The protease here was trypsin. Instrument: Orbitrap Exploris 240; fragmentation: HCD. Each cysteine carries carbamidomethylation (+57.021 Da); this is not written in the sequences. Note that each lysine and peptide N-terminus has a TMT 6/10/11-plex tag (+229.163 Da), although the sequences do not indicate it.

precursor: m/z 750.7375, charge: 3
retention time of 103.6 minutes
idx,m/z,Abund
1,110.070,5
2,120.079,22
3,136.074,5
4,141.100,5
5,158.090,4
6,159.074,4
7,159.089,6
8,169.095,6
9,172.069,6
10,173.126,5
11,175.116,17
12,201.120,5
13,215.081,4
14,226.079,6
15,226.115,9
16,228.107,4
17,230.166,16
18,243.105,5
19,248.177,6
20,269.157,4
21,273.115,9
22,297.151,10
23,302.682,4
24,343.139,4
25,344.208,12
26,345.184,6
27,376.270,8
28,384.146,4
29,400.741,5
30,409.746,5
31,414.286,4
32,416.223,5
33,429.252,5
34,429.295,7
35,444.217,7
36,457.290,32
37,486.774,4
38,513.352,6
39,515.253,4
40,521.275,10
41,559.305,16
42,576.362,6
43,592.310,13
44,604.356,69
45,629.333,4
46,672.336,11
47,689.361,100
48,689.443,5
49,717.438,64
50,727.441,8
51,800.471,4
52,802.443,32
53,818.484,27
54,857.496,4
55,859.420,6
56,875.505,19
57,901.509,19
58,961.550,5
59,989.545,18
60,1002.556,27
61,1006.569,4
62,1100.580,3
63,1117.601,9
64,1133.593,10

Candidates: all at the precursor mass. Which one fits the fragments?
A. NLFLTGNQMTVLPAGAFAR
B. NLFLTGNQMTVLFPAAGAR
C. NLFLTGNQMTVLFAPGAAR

A. Matched b and y ions stand at 17 for A, 15 for B and 15 for C.

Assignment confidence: 0.99
Annotated peaks:
- y1, 175.116
- y5, 521.275
- y6, 592.310
- y7, 689.361
- y7++, 345.184
- y8, 802.443
- y9, 901.509
- y10, 1002.556
- y11, 1133.593
- b1, 344.208
- b2, 457.290
- b3, 604.356
- b4, 717.438
- b5, 818.484
- b6, 875.505
- b7, 989.545
- b8, 1117.601
- y1-NH3, 158.090
- y7-NH3, 672.336
- b5-H2O, 800.471
- b6-H2O, 857.496
- b8-NH3, 1100.580
- a2, 429.295
- a3, 576.362
- a4, 689.443
- a7, 961.550
- internal-PA-CO, 141.100
- internal-TG, 159.074
- internal-PA, 169.095
- internal-GN, 172.069
- internal-TV-CO, 173.126
- internal-TV, 201.120
- internal-PAG, 226.115
- internal-NQ, 243.105
- internal-TGN, 273.115
- internal-PAGA, 297.151
- internal-PAGAF, 444.217
- internal-PAGAFA, 515.253
- immonium F, 120.079
- cleaved tag, 230.166